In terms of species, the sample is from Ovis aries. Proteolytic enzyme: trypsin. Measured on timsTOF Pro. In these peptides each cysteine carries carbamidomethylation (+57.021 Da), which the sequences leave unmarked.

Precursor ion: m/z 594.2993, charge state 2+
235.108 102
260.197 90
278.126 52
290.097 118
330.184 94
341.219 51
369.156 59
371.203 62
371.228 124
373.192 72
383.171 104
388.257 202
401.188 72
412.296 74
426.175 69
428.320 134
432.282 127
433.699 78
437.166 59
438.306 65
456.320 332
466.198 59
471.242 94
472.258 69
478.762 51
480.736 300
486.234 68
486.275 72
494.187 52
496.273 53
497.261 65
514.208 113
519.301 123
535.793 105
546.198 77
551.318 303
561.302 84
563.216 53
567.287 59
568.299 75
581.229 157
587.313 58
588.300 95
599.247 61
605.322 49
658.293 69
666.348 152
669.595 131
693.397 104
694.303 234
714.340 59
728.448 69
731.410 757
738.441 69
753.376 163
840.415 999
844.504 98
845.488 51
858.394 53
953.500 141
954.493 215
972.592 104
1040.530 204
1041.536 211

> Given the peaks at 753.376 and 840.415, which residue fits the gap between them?
The separation is 87.039, consistent with serine (S) at residue mass 87.032.

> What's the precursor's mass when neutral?
1186.584 Da, which is the difference m/z − 1.00728 multiplied by 2.

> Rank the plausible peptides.
FSISSN[+0.9840]YQLK
Estimated probability: 0.99

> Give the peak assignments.
- b2, 235.11
- y2, 260.20
- int(SSN[+0.9840]), 290.10
- b3-H2O, 330.18
- y3-NH3, 371.23
- y3, 388.26
- int(SN[+0.9840]YQ), 494.19
- y4, 551.32
- y5, 666.35
- y6, 753.38
- y7, 840.42
- y8, 953.50
- y9, 1040.53
- y9 13C, 1041.54

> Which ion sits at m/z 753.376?
m/z 753.376 is due to y6, that is, the last 6 residues (SNYQLK), charge 1+.

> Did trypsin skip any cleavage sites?
None present.

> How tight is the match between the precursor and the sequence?
The error is -2.5 ppm, given a calculated m/z of 594.3008.

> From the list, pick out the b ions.
b2.